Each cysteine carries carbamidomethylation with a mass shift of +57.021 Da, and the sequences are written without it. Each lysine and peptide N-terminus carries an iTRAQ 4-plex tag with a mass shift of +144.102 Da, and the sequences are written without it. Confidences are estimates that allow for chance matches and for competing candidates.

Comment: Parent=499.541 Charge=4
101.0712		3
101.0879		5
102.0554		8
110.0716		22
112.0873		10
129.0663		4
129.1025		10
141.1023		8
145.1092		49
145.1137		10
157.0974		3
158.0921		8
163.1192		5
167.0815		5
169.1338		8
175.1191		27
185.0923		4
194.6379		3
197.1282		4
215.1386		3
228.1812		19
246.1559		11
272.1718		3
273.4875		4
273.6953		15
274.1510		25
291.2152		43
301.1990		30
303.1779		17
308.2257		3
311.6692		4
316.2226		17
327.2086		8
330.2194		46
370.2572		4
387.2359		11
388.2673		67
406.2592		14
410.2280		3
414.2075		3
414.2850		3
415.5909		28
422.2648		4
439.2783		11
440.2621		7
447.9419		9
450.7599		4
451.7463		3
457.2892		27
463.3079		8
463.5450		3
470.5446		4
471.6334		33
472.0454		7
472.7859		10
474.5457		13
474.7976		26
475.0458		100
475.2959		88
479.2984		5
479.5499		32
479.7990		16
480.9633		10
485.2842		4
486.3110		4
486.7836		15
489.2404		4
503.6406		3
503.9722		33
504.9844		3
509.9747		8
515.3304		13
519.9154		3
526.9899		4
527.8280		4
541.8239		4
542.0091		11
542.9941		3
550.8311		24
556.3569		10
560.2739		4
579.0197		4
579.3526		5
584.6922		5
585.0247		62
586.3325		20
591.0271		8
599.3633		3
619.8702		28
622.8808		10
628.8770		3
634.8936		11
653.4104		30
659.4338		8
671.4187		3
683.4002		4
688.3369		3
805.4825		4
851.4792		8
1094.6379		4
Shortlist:
1. EIKPSEKPVS(+79.97)PK | 0.99
Chemical formula: C76[13C]12H152N19[15N]4O26P
Bonds covered: 10 of 11
Residues whose order the peaks leave open: P4-S5
Explained peaks:
475.0458: parent-H3PO4++++
475.2959: parent-H3PO4++++ 13C
388.2673: y2
145.1092: intact tag
330.2194: b3++
291.2152: y1
653.4104: y5-H3PO4
619.8702: y9-H3PO4++
415.5909: b7+++
457.2892: y3-H3PO4
274.1510: b1
586.3325: int. KPSE
486.7836: b6++
246.1559: a1
387.2359: b2
556.3569: y4-H3PO4
622.8808: b7++
480.9633: b9+++
447.9419: b8+++
659.4338: b3
463.3079: y6-H3PO4++
327.2086: y5-H3PO4++
102.0554: immonium E
527.8280: y7-H3PO4++
370.2572: y2-H2O
422.2648: b5++
194.6379: y2++

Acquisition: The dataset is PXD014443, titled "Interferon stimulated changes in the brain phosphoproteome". The analysed material came from Mus musculus. Sample details: material: primary astrocytes; extract: singly phosphorylated peptides; fraction: 2. Digestion protease: trypsin. What were the spectra measured on? Q Exactive.